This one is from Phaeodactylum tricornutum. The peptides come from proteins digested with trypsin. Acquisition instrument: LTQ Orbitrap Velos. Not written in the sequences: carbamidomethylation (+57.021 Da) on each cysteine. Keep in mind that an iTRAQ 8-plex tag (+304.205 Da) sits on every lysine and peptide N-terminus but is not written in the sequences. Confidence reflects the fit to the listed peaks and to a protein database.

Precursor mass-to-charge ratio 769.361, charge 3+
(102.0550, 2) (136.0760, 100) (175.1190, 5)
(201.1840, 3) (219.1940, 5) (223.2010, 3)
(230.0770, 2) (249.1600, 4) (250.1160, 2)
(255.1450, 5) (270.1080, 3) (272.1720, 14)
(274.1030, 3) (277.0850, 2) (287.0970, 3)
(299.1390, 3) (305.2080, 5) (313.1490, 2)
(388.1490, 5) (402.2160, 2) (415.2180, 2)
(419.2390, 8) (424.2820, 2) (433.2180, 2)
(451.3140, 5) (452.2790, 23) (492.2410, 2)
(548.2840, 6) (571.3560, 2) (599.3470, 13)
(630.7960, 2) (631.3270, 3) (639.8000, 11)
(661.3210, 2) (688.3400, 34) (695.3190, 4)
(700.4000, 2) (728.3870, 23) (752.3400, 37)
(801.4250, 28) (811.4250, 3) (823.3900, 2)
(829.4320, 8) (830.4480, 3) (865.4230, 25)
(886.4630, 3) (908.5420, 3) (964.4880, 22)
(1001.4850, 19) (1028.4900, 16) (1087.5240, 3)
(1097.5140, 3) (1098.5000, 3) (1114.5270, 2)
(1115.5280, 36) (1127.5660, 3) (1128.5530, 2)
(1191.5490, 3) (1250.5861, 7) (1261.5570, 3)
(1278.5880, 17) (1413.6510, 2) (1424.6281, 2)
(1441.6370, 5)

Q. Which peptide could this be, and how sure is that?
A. FFETGDNYYLGM(ox)EFPR
Estimated confidence: 0.99

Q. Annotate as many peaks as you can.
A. imm(E) = 102.0550, imm(Y) = 136.0760, y1 = 175.1190, internal DN = 230.0770, y2-NH3 = 255.1450, y2 = 272.1720, internal TGD = 274.1030, internal M(ox)E = 277.0850, internal GDN = 287.0970, internal TGDN = 388.1490, y3-NH3 = 402.2160, y3 = 419.2390, a1 = 424.2820, y7++ = 433.2180, b1 = 452.2790, y4 = 548.2840, a2 = 571.3560, b2 = 599.3470, y6-CH4SO = 688.3400, y5 = 695.3190, a3 = 700.4000, b3 = 728.3870, y6 = 752.3400, y7-CH4SO = 801.4250, b4-H2O = 811.4250, b4 = 829.4320, y7 = 865.4230, b5 = 886.4630, y8-CH4SO = 964.4880, b6 = 1001.4850, y8 = 1028.4900, b7-H2O = 1097.5140, b7-NH3 = 1098.5000, b7 = 1115.5280, y9 = 1191.5490, b8-NH3 = 1261.5570, b8 = 1278.5880, y12-CH4SO = 1413.6510, b9-NH3 = 1424.6281, b9 = 1441.6370

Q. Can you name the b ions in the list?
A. b1, b2, b3, b4, b5, b6, b7, b8 and b9.